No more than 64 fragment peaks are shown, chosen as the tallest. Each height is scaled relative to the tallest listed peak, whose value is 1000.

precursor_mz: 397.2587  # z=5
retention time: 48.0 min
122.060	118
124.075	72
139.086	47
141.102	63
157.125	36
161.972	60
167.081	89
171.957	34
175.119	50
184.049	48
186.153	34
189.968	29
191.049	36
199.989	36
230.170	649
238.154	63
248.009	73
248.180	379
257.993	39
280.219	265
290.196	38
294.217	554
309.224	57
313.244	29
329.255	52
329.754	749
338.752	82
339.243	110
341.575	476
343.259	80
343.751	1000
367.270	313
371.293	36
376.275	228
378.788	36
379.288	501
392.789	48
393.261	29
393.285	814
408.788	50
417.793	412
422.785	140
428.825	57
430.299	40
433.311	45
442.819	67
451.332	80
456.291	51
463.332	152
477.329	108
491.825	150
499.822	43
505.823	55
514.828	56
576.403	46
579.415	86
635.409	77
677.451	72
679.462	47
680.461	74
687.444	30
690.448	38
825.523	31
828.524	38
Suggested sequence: [TMT6plex]-K[TMT6plex]VVVS[Phospho]PTK[TMT6plex]K[TMT6plex]
Confidence: 0.98
Not ruled out: none in contention
Mods: a TMT 6/10/11-plex tag on the N-terminus, a TMT 6/10/11-plex tag on K1, phosphorylation on S5, a TMT 6/10/11-plex tag on K8 and a TMT 6/10/11-plex tag on K9
Monoisotopic mass: 1981.2512 Da
Explained intensity: 44%
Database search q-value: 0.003
Measured neutral mass: 1981.257 Da
Order not fixed by the main ion series: S5-P6
Fragment annotation:
230.17	cleaved tag
294.22	b1^2
343.75	b2^2
367.27	y2^2
376.28	y1
393.29	b3^2
408.79	y3-18^2
417.79	y3^2
442.82	b4^2
477.33	b5-98^2

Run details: Sampled organism(s): Homo sapiens. Peptides were generated by digestion with trypsin. Instrument for these spectra: Q Exactive.